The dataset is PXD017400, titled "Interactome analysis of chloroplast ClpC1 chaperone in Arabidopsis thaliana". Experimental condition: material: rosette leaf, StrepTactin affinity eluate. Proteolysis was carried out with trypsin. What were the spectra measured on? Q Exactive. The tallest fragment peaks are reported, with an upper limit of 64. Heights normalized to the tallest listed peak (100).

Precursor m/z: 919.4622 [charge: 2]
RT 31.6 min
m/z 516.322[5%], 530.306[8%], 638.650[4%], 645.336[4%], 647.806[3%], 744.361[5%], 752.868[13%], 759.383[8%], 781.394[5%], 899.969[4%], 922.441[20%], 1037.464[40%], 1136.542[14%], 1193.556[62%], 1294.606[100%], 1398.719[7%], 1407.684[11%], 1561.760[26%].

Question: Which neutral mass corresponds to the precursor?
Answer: Neutral mass = 2 × (m/z − 1.00728) = 1836.910 Da.

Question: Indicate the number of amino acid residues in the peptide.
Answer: It has 16 residues.

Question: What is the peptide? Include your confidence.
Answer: {"IYGPITGVDYNDNQLR": "confident, 99%"}

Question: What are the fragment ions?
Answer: {"530.306": "y4", "645.336": "y5", "759.383": "y6", "922.441": "y7", "1037.464": "y8", "1136.542": "y9", "1193.556": "y10", "1294.606": "y11", "647.806": "y11^2", "1407.684": "y12", "752.868": "y13^2", "1561.760": "y14", "781.394": "y14^2", "744.361": "y13-NH3^2"}

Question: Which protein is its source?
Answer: Granule-bound starch synthase 1, chloroplastic/amyloplastic (GBSS1, Q9MAQ0), residues 183 to 198; number of other genes with the same peptide: 1.

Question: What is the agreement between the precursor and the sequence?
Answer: m/z (calc) = 919.4576; error = +5.0 ppm.

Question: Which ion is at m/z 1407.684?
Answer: The peak at m/z 1407.684 is assigned to y12, which represents the last 12 residues (ITGVDYNDNQLR), charge 1+.

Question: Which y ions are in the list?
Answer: y4, y5, y6, y7, y8, y9, y10, y11, y12, y13 and y14.